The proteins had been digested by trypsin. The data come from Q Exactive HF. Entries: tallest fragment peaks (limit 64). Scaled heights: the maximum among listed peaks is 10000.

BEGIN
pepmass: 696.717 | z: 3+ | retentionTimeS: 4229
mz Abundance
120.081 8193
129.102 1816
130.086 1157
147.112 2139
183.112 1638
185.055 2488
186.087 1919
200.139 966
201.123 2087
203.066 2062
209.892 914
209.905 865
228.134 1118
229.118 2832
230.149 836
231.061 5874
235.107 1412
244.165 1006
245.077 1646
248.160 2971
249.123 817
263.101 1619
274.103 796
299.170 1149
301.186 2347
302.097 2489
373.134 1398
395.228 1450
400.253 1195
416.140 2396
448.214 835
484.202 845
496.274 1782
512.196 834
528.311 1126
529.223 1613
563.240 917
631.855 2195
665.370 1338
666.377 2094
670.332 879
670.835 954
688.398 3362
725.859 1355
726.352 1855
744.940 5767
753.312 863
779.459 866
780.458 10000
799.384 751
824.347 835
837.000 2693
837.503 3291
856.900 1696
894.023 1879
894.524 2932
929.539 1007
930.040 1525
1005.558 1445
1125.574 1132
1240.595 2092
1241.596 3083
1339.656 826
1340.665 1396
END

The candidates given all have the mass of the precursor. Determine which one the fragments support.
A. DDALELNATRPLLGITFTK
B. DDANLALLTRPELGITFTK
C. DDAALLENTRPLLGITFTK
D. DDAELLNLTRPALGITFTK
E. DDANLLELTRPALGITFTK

(B)
Match counts for b and y ions: 10 for A, 18 for B, 11 for C, 10 for D and 14 for E.

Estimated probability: 99%
Assigned peaks: 147.112 [y1], 248.160 [y2], 395.228 [y3], 496.274 [y4], 666.377 [y6], 779.459 [y7], 1005.558 [y9], 631.855 [y11^2], 688.398 [y12^2], 744.940 [y13^2], 780.458 [y14^2], 837.000 [y15^2], 894.023 [y16^2], 929.539 [y17^2], 231.061 [b2], 302.097 [b3], 416.140 [b4], 529.223 [b5], 129.102 [y1-H2O], 130.086 [y1-NH3], 230.149 [y2-H2O], 512.196 [b5-NH3], 203.066 [a2], 274.103 [a3], 186.087 [int AN], 200.139 [int NL-CO], 228.134 [int NL], 249.123 [int TF], 299.170 [int ANL], 120.081 [immonium F], 837.503 [y15^2 isotope], 894.524 [y16^2 isotope], 930.040 [y17^2 isotope]